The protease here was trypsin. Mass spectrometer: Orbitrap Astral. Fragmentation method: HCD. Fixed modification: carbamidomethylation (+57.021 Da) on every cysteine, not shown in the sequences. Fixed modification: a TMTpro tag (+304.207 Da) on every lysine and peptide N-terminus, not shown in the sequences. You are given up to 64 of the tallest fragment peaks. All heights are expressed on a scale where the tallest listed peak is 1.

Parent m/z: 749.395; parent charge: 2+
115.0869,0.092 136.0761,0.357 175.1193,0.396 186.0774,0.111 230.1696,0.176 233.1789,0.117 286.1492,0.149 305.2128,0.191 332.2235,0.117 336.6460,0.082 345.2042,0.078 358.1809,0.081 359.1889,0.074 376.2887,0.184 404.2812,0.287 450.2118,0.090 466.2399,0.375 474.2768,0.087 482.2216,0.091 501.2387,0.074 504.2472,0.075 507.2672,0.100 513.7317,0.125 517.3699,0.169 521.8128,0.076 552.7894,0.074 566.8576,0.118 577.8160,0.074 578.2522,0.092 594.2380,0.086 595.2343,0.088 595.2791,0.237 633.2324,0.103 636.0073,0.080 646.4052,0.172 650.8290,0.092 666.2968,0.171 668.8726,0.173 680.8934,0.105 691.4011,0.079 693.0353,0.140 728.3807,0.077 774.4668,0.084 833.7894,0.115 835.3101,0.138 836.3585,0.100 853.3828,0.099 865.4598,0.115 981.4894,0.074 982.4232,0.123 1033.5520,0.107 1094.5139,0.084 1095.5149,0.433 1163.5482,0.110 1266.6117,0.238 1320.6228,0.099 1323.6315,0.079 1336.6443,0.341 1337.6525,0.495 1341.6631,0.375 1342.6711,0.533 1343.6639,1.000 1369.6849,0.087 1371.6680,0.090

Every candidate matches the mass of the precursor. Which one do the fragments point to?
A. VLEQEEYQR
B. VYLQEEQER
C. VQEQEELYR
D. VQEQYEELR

Answer: A
The b and y ion matches total 8 for A, 3 for B, 3 for C and 3 for D.

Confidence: firm
Assignments: [(175.1193, "y_1"), (466.2399, "y_3"), (136.0761, "immonium Y"), (404.2812, "b_1"), (595.2791, "y_4"), (305.2128, "tag ion"), (376.2887, "a_1"), (646.4052, "b_3"), (517.3699, "b_2"), (286.1492, "y_2-NH3"), (578.2522, "y_4-NH3"), (1094.5139, "y_8"), (774.4668, "b_4")]